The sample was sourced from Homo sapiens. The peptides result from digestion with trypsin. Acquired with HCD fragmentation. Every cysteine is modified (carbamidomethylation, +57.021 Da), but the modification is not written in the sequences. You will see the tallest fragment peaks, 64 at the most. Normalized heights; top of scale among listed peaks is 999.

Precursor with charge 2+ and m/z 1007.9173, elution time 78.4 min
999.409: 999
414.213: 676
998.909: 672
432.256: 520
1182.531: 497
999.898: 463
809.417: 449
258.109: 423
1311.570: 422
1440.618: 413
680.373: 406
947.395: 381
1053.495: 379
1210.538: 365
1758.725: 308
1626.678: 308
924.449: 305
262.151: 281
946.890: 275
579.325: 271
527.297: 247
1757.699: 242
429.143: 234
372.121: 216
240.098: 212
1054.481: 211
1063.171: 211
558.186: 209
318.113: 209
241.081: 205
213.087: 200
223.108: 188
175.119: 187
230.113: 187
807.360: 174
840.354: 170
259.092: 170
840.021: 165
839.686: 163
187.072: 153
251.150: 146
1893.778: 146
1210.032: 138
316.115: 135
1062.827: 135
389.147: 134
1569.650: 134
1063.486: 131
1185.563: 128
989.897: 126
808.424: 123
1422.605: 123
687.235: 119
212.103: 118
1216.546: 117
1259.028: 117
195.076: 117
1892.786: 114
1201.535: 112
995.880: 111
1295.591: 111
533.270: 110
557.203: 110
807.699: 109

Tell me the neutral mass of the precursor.
2013.820 Da [(m/z − 1.00728) × 2].

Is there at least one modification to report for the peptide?
Yes, the following: deamidation on N10.

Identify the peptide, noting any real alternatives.
  QEMGEEEEEN[Deamidated]ETFGLSR [firm, 99%]

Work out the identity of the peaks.
y1 = 175.119, GE internal = 187.072, a2 = 230.113, b2-18 = 240.098, b2-17 = 241.081, b2 = 258.109, EE internal = 259.092, y2 = 262.151, GEE internal = 316.115, EMG internal = 318.113, b3-17 = 372.121, b3 = 389.147, b4-17 = 429.143, y4 = 432.256, b5-18 = 557.203, b5-17 = 558.186, y5 = 579.325, y6 = 680.373, b6-17 = 687.235, y7 = 809.417, y8 = 924.449, parent-18^2 = 998.909, parent-17^2 = 999.409, y9 = 1053.495, y10 = 1182.531, y11 = 1311.570, y12-18 = 1422.605, y12 = 1440.618, y13 = 1569.650, y14 = 1626.678, y15 = 1757.699

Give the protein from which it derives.
Nexilin (NEXN, Q0ZGT2), residues 413 to 429.

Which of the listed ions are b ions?
b2 and b3.

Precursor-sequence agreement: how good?
Theory gives m/z 1007.9127; the error is then +4.5 ppm.